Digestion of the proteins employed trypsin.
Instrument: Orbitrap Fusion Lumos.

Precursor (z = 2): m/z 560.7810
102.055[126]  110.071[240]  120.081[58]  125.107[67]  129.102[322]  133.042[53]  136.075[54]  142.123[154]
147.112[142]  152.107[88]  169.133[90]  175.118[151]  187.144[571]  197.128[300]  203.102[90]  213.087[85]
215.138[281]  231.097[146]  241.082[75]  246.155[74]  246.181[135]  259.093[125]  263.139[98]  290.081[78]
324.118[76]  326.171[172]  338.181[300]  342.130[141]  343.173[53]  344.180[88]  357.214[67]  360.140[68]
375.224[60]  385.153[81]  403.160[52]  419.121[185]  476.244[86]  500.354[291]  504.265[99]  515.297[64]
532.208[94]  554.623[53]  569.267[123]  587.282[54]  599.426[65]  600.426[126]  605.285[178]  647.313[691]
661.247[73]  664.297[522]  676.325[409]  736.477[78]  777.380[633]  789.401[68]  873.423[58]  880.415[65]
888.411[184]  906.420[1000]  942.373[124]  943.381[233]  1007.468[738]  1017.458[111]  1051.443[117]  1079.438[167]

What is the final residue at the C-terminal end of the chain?
K, that is, lysine.

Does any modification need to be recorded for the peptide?
Yes. Mods: carbamidomethylation on C5.

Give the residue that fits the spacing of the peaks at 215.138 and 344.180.
It works out to 129.042, which fits glutamate (E) (residue mass 129.043).

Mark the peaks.
147.112 is y1, 246.181 is y2, 375.224 is y3, 504.265 is y4, 664.297 is y5, 777.380 is y6, 906.420 is y7, 1007.468 is y8, 215.138 is b2, 344.180 is b3, 129.102 is y1-18, 357.214 is y3-18, 888.411 is y7-18, 197.128 is b2-18, 326.171 is b3-18, 187.144 is a2, 203.102 is internal TE-28, 213.087 is internal TE-18, 231.097 is internal TE, 241.082 is internal EE-18, 259.093 is internal EE, 290.081 is internal C(cam)E, 385.153 is internal ELC(cam)-18, 403.160 is internal ELC(cam), 419.121 is internal C(cam)EE, 532.208 is internal ELC(cam)E, 102.055 is immonium E, 133.042 is immonium C(cam)

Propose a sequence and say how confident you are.
LTELC(cam)EEVK (near certain, 99%)